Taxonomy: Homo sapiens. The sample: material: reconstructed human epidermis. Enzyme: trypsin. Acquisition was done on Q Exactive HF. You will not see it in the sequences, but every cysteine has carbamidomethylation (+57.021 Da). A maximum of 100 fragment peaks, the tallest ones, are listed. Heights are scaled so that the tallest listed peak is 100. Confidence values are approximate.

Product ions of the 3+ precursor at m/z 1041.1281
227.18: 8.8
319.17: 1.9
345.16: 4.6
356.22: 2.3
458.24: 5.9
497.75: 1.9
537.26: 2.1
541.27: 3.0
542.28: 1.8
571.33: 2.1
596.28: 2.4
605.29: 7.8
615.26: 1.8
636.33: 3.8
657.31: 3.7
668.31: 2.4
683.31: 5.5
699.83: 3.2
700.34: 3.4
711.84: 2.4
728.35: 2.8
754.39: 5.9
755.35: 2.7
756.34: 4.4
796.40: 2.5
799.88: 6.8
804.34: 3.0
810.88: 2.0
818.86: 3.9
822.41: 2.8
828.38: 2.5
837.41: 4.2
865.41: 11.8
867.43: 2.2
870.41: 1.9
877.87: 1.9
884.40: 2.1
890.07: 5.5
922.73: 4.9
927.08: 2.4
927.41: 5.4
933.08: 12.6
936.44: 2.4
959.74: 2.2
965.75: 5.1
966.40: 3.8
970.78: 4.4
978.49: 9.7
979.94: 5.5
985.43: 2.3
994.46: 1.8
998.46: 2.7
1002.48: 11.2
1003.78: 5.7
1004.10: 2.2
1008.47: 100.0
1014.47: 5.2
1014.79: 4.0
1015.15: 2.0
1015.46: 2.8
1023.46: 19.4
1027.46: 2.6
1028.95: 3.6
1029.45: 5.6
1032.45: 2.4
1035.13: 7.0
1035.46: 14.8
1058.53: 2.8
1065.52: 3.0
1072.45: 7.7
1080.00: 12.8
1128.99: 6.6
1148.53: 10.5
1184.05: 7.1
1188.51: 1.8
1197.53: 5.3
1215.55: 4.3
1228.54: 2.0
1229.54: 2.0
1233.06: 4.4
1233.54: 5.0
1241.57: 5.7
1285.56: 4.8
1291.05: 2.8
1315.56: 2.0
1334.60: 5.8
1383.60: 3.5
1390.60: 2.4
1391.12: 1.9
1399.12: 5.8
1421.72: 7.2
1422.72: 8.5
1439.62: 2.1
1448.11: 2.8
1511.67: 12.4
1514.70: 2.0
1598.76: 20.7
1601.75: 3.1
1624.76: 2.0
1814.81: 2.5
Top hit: LLEGEDAHLSSSQFSSGS[Phospho]QSSRDVTSSSR
Estimated probability: 0.75
Other candidates: LLEGEDAHLSSSQFSS[Phospho]GSQSSRDVTSSSR 0.15
The site of the modification is ambiguous.
Source protein: Keratin, type I cytoskeletal 14 (KRT14, P02533)
Location: 418-446
Protein's organism: Homo sapiens
Observed mass: 3120.362 Da
Peak annotations for the leading candidate:
mz,ion
1008.47,precursor-H3PO4³⁺
1023.46,y20-H3PO4²⁺
1035.46,precursor-NH3³⁺
1080.00,y21-H3PO4²⁺
865.41,b8
1148.53,y22-H3PO4²⁺
978.49,b9
227.18,b2
605.29,y11²⁺
1072.45,y20²⁺
1184.05,y23-H3PO4²⁺
1035.13,precursor-H2O³⁺
1128.99,y21²⁺
1399.12,y27-H3PO4²⁺
1241.57,y24-H3PO4²⁺
1029.45,y19²⁺ iso1
979.94,y19-H3PO4²⁺
1197.53,y22²⁺
922.73,y26³⁺
837.41,a8
636.33,y6
657.31,b6
1028.95,y19²⁺
1383.60,y26²⁺
1601.75,b15
804.34,y15²⁺
1065.52,b10
541.27,y10²⁺
728.35,b7
1015.46,b20-H3PO4²⁺
1448.11,y27²⁺
755.35,y15-H3PO4²⁺
1814.81,b18-H3PO4
936.44,y18-H3PO4²⁺
711.84,y14-H3PO4²⁺
668.31,y13-H3PO4²⁺
356.22,b3
985.43,y18²⁺
537.26,y5
1514.70,b14
877.87,y16²⁺
497.75,y9²⁺
542.28,b5
1188.51,y22-H2O²⁺